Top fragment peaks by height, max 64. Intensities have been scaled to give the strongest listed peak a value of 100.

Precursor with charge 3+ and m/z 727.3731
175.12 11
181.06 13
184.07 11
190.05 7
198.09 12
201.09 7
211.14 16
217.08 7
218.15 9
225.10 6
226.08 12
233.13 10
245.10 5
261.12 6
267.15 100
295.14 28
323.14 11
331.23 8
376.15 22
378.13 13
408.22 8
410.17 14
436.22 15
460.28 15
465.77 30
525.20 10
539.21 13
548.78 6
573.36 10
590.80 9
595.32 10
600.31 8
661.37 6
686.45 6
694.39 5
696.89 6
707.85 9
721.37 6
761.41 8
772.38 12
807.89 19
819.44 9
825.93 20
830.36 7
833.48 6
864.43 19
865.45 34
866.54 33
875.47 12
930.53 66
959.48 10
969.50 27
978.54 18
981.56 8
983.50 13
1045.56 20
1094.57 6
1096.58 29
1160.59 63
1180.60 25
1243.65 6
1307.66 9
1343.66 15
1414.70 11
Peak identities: 175.12 y1; 595.32 y4; 694.39 y5; 865.45 y7; 978.54 y8; 1180.60 y10; 590.80 y10++; 1343.66 y11; 1414.70 y12; 707.85 y12++; 772.38 y13++; 807.89 y14++; 864.43 y15++; 969.50 y17++; 225.10 b2-H2O; 226.08 b2-NH3; 323.14 b3-NH3; 436.22 b4-NH3; 819.44 b8-H2O; 721.37 parent-H2O+++
First choice: QNPLLAEAYSN(+0.98)LGNVYKER - almost certain, 98%
Mods: deamidation on N11; Molecular formula: C96H150N26O32; Monoisotopic mass: 2179.0909 Da; Matched intensity: 28%; Protein: UDP-N-acetylglucosamine--peptide N-acetylglucosaminyltransferase 110 kDa subunit (OGT, O15294); Position in protein: 84-102; Neutral mass: 2179.097 Da

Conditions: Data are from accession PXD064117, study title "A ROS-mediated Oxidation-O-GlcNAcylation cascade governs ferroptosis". The sample was taken from Homo sapiens. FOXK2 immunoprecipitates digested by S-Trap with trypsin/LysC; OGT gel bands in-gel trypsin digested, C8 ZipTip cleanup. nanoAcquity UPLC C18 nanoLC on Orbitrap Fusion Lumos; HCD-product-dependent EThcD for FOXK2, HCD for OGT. Sample details: material: gel band of OGT protein; extract: SDS-PAGE in-gel trypsin digest. The protease here was trypsin. MS instrument: Orbitrap Fusion Lumos | fragmentation: HCD.